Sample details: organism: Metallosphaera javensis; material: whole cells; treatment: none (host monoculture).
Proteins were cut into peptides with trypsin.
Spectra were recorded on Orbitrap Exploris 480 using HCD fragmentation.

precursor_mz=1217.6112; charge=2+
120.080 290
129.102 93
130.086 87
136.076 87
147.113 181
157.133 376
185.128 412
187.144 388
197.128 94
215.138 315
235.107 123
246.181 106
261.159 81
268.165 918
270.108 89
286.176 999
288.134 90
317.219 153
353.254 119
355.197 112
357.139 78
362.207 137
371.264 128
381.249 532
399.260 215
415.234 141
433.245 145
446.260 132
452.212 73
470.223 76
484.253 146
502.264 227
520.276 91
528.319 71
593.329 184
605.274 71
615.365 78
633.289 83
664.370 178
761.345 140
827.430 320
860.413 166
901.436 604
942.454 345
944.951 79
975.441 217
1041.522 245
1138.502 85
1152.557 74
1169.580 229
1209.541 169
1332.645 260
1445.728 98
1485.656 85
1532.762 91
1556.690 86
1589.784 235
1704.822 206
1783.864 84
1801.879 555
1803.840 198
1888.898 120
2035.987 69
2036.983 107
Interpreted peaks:
  147.113 y1
  246.181 y2
  317.219 y3
  446.260 y4
  593.329 y5
  664.370 y6
  827.430 y7
  942.454 y8
  1041.522 y9
  1169.580 y10
  1332.645 y11
  1445.728 y12
  1532.762 y13
  1589.784 y14
  1704.822 y15
  1801.879 y16
  901.436 y16(2+)
  1888.898 y17
  944.951 y17(2+)
  185.128 b2
  286.176 b3
  399.260 b4
  129.102 y1-H2O
  130.086 y1-NH3
  1152.557 y10-NH3
  1783.864 y16-H2O
  268.165 b3-H2O
  381.249 b4-H2O
  528.319 b5-H2O
  157.133 a2
  371.264 a4
  187.144 IT-CO internal
  197.128 IT-H2O internal
  215.138 IT internal
  235.107 FS internal
  261.159 IF internal
  270.108 PDG internal
  357.139 SPDG internal
  362.207 TIF internal
  470.223 PDGSL internal
  633.289 PDGSLY internal
  120.080 imm F
  136.076 imm Y
Ranking:
1. AITIFSPDGSLYQVDYAFEAVK (confidence 0.99)
Mods: none; Chemical formula: C114H168N24O35; Precursor error: -1.0 ppm; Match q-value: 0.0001; Observed mass: 2433.208 Da; Order not fixed by the main ion series: A1-I2